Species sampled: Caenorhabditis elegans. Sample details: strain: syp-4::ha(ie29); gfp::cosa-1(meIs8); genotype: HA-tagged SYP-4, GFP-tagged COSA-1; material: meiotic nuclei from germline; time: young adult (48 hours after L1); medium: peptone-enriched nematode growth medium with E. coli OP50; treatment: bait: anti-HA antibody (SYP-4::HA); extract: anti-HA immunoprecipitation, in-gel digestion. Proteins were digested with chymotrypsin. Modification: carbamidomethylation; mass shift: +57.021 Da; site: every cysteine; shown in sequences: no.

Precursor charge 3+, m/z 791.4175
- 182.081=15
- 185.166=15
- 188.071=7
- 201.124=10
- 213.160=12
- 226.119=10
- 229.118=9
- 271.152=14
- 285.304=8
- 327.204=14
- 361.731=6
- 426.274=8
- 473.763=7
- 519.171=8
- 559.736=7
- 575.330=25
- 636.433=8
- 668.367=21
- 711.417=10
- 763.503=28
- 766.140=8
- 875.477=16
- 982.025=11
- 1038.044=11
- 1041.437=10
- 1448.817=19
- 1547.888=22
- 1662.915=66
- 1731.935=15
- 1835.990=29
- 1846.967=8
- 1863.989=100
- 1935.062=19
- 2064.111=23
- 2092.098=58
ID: NRPTSVRIPQWIVDSNVEVY
How sure: 99%
Chemical formula: C106H166N30O32 | Calculated monoisotopic mass: 2371.2284 Da | Protein match: Vitellogenin-6 (vit-6, P18948) | Order not shown by the fragments: N1-R2, P3-Q10
Identified fragments: 182.081 is y1 | 185.166 is internal IV-CO | 201.124 is internal VE-CO | 213.160 is internal IV | 226.119 is internal PQ | 229.118 is internal VE | 271.152 is b2 | 575.330 is b10^2+ | 668.367 is b11^2+ | 875.477 is b15^2+ | 982.025 is b17^2+ | 1038.044 is b18-NH3^2+ | 1448.817 is b12 | 1547.888 is b13 | 1662.915 is b14 | 1731.935 is b15-H2O | 1835.990 is a16 | 1846.967 is b16-NH3 | 1863.989 is b16 | 2064.111 is a18 | 2092.098 is b18